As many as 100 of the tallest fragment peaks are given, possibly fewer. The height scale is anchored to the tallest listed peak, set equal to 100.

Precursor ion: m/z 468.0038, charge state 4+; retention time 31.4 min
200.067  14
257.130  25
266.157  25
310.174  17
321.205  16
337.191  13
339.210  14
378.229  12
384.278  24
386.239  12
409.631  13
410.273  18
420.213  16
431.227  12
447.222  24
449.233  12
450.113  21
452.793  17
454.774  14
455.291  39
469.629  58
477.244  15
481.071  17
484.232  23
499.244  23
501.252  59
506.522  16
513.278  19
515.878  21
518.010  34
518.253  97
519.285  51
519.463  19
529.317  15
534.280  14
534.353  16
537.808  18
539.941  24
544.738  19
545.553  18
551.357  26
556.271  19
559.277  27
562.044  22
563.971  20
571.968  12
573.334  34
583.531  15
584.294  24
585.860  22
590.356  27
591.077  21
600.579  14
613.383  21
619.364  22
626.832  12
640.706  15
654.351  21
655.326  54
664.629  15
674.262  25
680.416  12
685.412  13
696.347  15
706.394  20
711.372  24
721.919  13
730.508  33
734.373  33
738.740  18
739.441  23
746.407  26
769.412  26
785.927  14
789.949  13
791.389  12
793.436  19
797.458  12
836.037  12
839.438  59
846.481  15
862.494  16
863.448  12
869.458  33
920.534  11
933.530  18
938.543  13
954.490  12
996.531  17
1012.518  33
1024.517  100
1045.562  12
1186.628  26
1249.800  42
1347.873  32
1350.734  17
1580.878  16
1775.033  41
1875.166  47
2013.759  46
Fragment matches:
b3: 420.213
y3: 447.222
y8++: 477.244
b4: 519.285
b16+++: 571.968
y4: 584.294
y5: 655.326
b7: 746.407
y7: 839.438
b10-H2O: 1012.518
y9: 1024.517
y13: 1350.734
Rank 1: YQKVVAGVANALAHKYH [99%]
Monoisotopic mass: 1868.0057 Da
Mass error: -10.5 ppm
Intensity explained: 18%
Cleavages seen: 10 of 16
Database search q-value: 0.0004
Neutral mass: 1867.986 Da

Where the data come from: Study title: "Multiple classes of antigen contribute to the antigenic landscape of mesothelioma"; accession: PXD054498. The sample comes from Homo sapiens. The experiment did not involve protease digestion of the sample. Acquisition instrument: Bruker Daltonics timsTOF series.